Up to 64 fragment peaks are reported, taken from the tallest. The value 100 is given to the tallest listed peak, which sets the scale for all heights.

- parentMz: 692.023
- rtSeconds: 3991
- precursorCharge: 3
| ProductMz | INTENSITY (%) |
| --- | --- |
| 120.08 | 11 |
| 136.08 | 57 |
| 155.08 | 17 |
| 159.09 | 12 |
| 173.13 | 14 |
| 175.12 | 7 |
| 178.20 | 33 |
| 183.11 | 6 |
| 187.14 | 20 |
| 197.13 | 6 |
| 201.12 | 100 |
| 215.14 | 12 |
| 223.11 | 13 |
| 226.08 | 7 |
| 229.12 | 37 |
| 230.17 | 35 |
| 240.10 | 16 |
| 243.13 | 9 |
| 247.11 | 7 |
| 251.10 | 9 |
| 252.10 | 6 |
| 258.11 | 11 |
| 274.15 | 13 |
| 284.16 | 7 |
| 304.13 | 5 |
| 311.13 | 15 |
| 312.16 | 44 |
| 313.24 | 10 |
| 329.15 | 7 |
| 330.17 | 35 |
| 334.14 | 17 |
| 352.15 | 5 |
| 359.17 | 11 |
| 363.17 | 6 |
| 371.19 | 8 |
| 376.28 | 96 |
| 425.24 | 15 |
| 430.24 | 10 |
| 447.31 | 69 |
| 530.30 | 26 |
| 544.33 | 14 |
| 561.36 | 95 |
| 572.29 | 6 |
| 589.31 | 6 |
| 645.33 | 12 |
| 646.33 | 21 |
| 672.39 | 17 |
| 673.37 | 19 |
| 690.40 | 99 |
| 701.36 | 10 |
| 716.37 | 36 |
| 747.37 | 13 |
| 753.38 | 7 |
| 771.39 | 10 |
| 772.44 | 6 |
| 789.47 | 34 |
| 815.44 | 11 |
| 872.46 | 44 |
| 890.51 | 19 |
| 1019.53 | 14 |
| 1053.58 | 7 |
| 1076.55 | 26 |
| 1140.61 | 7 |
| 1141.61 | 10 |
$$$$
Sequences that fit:
1) DLTLEQAYSYTVENAK[TMT6plex] [0.99]
PTMs: a TMT 6/10/11-plex tag on K16; Formula: C89[13C]4H145N20[15N]O32; Matched intensity: 72%; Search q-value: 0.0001; Protein match: Tryptophan--tRNA ligase, cytoplasmic (Wars1, P32921); Organism: Mus musculus; Neutral mass: 2073.047 Da; Order not fixed by the main ion series: D1-L2, L4-E5, Q6-A7
Fragment matches:
y1 376.28
y2 447.31
y3 561.36
y4 690.40
y5 789.47
y6 890.51
y7 1053.58
y8 1140.61
b2 229.12
b3 330.17
b5 572.29
b7 771.39
y3-NH3 544.33
y4-H2O 672.39
y4-NH3 673.37
y5-NH3 772.44
b3-H2O 312.16
b4-H2O 425.24
b7-H2O 753.38
a2 201.12
internal-LT-CO 187.14
internal-LT-H2O 197.13
internal-LT 215.14
internal-YS-CO 223.11
internal-EQ-H2O 240.10
internal-LE 243.13
internal-YS 251.10
internal-EQ 258.11
internal-EQA-H2O 311.13
internal-EQA 329.15
internal-SYT-H2O 334.14
internal-SYT 352.15
internal-QAY 363.17
internal-LEQ 371.19
immonium Y 136.08
tag ion 230.17
y8+i 1141.61

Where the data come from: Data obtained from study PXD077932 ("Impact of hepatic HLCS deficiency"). Origin (species): Mus musculus. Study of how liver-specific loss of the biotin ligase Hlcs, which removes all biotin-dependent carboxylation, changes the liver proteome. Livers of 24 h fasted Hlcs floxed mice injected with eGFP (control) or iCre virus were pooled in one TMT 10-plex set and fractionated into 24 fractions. Recorded for this sample: run type: fraction series; material: liver; genotype: Hlcs floxed; time: 24 h fasted; tmt mix: eGFP-injected control and iCre-injected Hlcs liver knockout; fraction: 18. Proteins were proteolysed with trypsin. Precursors were fragmented using HCD; instrument: Orbitrap Fusion Lumos.